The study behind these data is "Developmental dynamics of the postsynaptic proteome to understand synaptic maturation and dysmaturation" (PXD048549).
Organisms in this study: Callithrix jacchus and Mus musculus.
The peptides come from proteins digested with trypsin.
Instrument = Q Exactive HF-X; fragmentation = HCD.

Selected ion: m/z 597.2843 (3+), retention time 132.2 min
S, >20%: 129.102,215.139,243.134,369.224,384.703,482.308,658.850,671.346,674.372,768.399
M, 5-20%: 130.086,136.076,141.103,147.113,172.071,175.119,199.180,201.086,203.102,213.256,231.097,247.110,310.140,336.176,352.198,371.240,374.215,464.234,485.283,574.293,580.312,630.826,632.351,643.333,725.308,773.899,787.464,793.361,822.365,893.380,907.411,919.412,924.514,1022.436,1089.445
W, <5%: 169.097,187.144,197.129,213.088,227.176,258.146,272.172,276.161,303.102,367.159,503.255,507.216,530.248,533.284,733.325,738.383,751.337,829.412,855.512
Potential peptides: {"EPAPPN(deam)GSAAEPPAEAGAR": "leaning, 80%"}
Peak annotations: {"175.119": "y1", "310.140": "internal PPN(deam)", "336.176": "y7²⁺", "367.159": "internal PPN(deam)G", "374.215": "y4", "384.703": "y8²⁺", "503.255": "y5", "574.293": "y6", "671.346": "y7", "768.399": "y8", "822.365": "b9", "1022.436": "b11"}